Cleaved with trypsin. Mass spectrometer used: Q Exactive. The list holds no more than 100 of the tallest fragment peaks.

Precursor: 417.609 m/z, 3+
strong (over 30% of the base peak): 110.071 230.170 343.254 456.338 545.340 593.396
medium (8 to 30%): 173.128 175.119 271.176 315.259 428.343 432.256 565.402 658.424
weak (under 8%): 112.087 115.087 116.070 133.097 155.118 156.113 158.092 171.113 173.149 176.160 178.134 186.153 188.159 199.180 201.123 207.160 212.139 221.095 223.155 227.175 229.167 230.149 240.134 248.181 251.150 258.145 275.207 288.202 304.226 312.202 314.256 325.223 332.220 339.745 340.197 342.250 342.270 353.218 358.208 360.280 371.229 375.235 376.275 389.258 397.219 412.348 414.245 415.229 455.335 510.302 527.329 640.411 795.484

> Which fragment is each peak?
110.071 (immonium H), 112.087 (immonium R-NH3), 158.092 (y1-NH3), 171.113 (internal LG), 173.128 (internal SI-CO), 175.119 (y1), 199.180 (internal IL-CO), 201.123 (internal SI), 223.155 (internal LH-CO), 227.175 (internal IL), 230.170 (whole tag), 240.134 (internal LGS-H2O), 251.150 (internal LH), 258.145 (internal LGS), 271.176 (y2-NH3), 288.202 (y2), 315.259 (a1), 343.254 (b1), 358.208 (y3-NH3), 371.229 (internal ILGS), 375.235 (y3), 414.245 (y4-H2O), 415.229 (y4-NH3), 428.343 (a2), 432.256 (y4), 456.338 (b2), 527.329 (y5-H2O), 545.340 (y5), 565.402 (a3), 593.396 (b3), 640.411 (y6-H2O), 658.424 (y6), 795.484 (y7)

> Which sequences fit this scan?
[TMT6plex]-ILHILGSIR, 0.99

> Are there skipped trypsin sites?
Zero missed sites.

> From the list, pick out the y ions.
y1, y2, y3, y4, y5, y6 and y7.

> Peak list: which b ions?
b1, b2 and b3.

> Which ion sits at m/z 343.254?
The ion observed at m/z 343.254 is b1. It represents the first residue (I), charge 1+.